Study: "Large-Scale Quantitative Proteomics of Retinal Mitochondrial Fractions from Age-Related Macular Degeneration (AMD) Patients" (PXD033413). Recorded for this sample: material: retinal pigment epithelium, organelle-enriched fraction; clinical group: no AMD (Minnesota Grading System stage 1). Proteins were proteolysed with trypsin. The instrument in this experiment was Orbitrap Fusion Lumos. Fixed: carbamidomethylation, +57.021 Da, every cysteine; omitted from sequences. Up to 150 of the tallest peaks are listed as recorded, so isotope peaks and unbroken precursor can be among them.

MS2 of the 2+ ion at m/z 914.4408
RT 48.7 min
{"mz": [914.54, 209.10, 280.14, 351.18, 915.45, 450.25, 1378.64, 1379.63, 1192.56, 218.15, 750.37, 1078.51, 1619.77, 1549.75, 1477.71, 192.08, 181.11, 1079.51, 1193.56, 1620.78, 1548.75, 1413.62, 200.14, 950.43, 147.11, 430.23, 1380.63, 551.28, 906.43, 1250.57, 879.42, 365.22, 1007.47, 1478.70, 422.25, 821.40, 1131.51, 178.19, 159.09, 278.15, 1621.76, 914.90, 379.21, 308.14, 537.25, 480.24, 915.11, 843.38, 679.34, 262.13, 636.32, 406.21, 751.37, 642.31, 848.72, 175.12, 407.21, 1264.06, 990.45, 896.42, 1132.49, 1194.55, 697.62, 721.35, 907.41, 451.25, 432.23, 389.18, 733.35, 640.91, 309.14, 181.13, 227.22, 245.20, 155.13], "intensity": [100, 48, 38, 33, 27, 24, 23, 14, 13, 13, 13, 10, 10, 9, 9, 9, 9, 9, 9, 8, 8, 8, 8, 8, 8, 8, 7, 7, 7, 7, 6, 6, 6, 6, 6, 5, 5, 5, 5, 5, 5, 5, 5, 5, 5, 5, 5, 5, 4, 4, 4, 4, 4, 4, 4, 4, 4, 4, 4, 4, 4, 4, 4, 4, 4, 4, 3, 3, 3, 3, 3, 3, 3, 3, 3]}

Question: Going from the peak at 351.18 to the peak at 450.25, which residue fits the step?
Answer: The peaks are 99.07 apart, matching valine (V) with residue mass 99.07.

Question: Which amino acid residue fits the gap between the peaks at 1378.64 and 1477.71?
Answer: Between the peaks lies a gap of 99.07, matching valine (V), for which the residue mass is 99.07.

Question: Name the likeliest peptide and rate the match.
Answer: AHAAVWNAQEAQADFAK, confident, 99%

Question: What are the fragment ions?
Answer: b2 209.10 | b3 280.14 | b4 351.18 | b5 450.25 | y12 1378.64 | y12 13C 1379.63 | y11 1192.56 | y2 218.15 | b7 750.37 | b10 1078.51 | y15 1619.77 | y14 13C 1549.75 | y13 1477.71 | a2 181.11 | b10 13C 1079.51 | y11 13C 1193.56 | y15 13C 1620.78 | y14 1548.75 | y2-H2O 200.14 | y1 147.11 | y12 13C2 1380.63 | y5 551.28 | y8 879.42 | y3 365.22 | y9 1007.47 | a5 422.25 | b8 821.40 | b11-H2O 1131.51 | W immonium 159.09 | int HAAV 379.21 | y4 480.24 | y6 679.34 | b3-H2O 262.13 | b6 636.32 | b7 13C 751.37 | y9-NH3 990.45 | y11 13C2 1194.55 | b5 13C 451.25 | b5-H2O 432.23 | b7-NH3 733.35